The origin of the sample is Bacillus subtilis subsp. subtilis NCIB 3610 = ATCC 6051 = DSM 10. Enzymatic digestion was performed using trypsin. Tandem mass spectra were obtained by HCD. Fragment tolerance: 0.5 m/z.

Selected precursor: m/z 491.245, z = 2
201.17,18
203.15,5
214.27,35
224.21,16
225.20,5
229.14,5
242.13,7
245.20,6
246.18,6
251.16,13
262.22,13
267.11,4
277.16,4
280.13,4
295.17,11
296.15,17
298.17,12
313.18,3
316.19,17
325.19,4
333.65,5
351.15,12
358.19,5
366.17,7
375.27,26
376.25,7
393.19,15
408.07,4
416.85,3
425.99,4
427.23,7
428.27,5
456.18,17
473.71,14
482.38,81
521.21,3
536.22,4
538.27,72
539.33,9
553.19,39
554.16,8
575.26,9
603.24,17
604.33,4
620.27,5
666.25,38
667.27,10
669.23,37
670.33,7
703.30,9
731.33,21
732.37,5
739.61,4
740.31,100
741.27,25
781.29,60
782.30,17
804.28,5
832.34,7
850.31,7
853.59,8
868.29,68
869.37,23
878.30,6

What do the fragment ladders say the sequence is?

The neutral mass of the precursor (m/z 491.245, 2+) is 980.475 Da.

The y ladder begins at 19.018 (water plus a proton) and is read from the C-terminus:
y 393.19: +374.17 = a gap, left open
y 553.19: +160.00 = C(+57.02)
y 666.25: +113.06 = L/I
y 781.29: +115.04 = D
y 868.29: +87.00 = S
Remaining mass between the last y ion and MH+: 113.19 = L/I

With a proton (1.007) as the starting point, the b ladder from the N-terminus reads:
b2 201.17: +200.16 = a gap that fits A + E, or L/I + S, or T + V (order open)
b3 316.19: +115.02 = D

These singly charged ions give only part of the sequence: LSDLC(+57.02)[374.17 Da]. Mass does not tell L from I, so L stands for either.

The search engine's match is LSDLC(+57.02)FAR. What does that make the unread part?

FAR weighs 374.207, for the gap of 374.17.
Calculated mass 980.475 Da; observed 980.475 Da.

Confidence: 0.99
What each peak is:
y3: 393.19
y4: 553.19
y4++: 277.16
y5: 666.25
y5++: 333.65
y6: 781.29
y7: 868.29
b2: 201.17
b3: 316.19
y2-NH3: 229.14
y4-NH3: 536.22
y7-H2O: 850.31
b3-H2O: 298.17
precursor-H2O++: 482.38
y4 isotope: 554.16
y5 isotope: 667.27
y6 isotope: 782.30
y7 isotope: 869.37